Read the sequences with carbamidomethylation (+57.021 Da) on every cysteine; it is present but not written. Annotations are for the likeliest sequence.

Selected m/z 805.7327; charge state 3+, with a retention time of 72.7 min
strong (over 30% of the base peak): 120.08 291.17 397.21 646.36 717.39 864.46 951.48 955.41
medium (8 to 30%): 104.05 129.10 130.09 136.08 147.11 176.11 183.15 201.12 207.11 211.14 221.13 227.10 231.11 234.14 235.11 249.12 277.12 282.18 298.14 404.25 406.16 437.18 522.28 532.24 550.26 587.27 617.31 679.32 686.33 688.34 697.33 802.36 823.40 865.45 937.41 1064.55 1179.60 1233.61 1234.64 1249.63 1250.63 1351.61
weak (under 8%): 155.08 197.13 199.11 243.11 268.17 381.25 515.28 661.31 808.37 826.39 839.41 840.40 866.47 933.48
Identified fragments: 147.11 -> y1, 234.14 -> y2, 291.17 -> y3, 404.25 -> y4, 646.36 -> y6, 717.39 -> y7, 864.46 -> y8, 951.48 -> y9, 1064.55 -> y10, 1179.60 -> y11, 1250.63 -> y12, 933.48 -> y17²⁺, 249.12 -> b2, 437.18 -> b4, 550.26 -> b5, 697.33 -> b6, 826.39 -> b7, 955.41 -> b8, 1351.61 -> b12, 129.10 -> y1-H2O, 130.09 -> y1-NH3, 515.28 -> y5-NH3, 1233.61 -> y12-NH3, 617.31 -> y12-NH3²⁺, 231.11 -> b2-H2O, 679.32 -> b6-H2O, 808.37 -> b7-H2O, 937.41 -> b8-H2O, 221.13 -> a2, 183.15 -> int PL-CO, 199.11 -> int EP-CO, 201.12 -> int LS, 207.11 -> int SF-CO, 211.14 -> int PL, 227.10 -> int EP, 235.11 -> int SF, 243.11 -> int NQ, 277.12 -> int FE, 282.18 -> int PLA, 406.16 -> int FEE, 104.05 -> imm(M), 120.08 -> imm(F)
Best candidate: FTMGLFEEPLADLSFANQLGSK
Confidence in the match: 0.99
Not ruled out: none found
Mass error: -2.7 ppm
Bonds covered: 17 of 21
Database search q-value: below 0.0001

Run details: Source species: Arabidopsis thaliana. Sample conditions: strain: Col-0; material: seedling nuclei; time: 15-day-old seedlings; medium: MS medium with 1% sucrose; extract: nuclear protein extract. Proteins were proteolysed with trypsin. Spectra from Q Exactive Plus.